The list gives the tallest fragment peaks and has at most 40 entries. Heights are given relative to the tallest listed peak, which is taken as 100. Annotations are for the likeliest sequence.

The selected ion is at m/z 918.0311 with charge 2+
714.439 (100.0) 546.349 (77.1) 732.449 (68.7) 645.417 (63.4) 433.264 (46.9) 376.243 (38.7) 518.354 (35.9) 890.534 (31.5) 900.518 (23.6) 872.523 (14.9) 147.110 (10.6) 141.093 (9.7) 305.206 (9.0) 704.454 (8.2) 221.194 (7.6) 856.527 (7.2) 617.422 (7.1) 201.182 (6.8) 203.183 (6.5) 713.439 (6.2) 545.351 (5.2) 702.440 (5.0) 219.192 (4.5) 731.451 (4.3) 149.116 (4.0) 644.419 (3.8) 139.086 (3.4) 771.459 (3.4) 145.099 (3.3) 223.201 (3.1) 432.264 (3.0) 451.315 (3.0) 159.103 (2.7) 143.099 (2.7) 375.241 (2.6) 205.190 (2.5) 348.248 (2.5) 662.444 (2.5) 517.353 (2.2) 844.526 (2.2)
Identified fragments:
451.315,y1
Sequences that fit:
  [+304.2054]-GSGFVFGDLVTK[+304.2054]: low, 60%
  [+304.2054]-RADVGRIAGQIAFR as its M+1 isotope: very low, 15%
  anything else: very low, 25%
Observed mass: 1834.048 Da

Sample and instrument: The biological source of the sample is Penaeus vannamei. Recorded for this sample: material: hepatopancreas; treatment: white spot syndrome virus infection; time: 12 h post infection. Enzyme: trypsin. Instrument: Q Exactive HF.